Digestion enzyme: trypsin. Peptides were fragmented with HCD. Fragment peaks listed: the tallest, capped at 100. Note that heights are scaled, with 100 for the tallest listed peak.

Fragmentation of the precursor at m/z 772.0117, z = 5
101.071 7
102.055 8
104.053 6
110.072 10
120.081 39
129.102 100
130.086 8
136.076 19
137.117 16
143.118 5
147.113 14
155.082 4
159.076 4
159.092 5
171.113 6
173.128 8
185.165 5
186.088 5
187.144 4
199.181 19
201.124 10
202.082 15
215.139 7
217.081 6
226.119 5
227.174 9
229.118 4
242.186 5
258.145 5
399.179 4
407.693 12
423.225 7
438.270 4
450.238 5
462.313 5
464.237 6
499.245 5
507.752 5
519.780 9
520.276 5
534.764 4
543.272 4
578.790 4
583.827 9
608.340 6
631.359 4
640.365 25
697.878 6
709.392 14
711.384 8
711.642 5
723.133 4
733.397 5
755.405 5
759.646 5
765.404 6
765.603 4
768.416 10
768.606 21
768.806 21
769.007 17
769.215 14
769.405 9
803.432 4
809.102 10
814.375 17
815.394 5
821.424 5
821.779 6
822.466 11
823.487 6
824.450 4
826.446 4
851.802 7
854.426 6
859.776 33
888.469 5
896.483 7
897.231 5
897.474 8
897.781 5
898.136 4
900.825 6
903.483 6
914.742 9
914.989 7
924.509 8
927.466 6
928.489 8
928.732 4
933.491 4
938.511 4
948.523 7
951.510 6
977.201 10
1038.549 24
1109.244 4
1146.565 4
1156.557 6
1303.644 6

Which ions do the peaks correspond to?
- y1+, 147.11
- y3+, 423.23
- y5+, 608.34
- y6+, 709.39
- y7+, 822.47
- y8+, 951.51
- y9+, 1038.55
- y9++, 519.78
- y10++, 583.83
- y11++, 640.37
- y12++, 697.88
- y13++, 755.41
- y21+++, 809.10
- y22+++, 851.80
- y23+++, 900.83
- y24+++, 924.51
- y26+++, 977.20
- b2+, 202.08
- b7+, 814.38
- b7++, 407.69
- b8+, 927.47
- b8++, 464.24
- b9++, 507.75
- b10++, 543.27
- b11+, 1156.56
- b11++, 578.79
- b12+, 1303.64
- b22+++, 821.42
- b23+++, 859.78
- b24+++, 897.47
- y1-H2O+, 129.10
- y1-NH3+, 130.09
- y2-H2O+, 258.15
- y8-H2O+, 933.49
- y11-H2O++, 631.36
- y14-NH3++, 803.43
- b7-NH3++, 399.18
- b9-NH3++, 499.25
- b10-NH3++, 534.76
- b16-NH3++, 888.47
- precursor-H2O^5, 768.42
- precursor-NH3^5, 768.61
- SA internal, 159.08
- IS-CO internal, 173.13
- NA internal, 186.09
- TL-CO internal, 187.14
- LL-CO internal, 199.18
- IS internal, 201.12
- TL internal, 215.14
- SE internal, 217.08
- LL internal, 227.17
- DL internal, 229.12
- LK internal, 242.19
- immonium Q, 101.07
- immonium E, 102.06
- immonium F, 120.08
- precursor-NH3^5 M+1, 768.81
- precursor-NH3^5 M+2, 769.01

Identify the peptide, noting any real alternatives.
SNAQRQEISAAFKTLFGRDLLDDLKSELTGKFEK
Confidence in the match: firm, 99%

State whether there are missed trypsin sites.
It contains 5, located after R5, K13, R18, K25 and K31.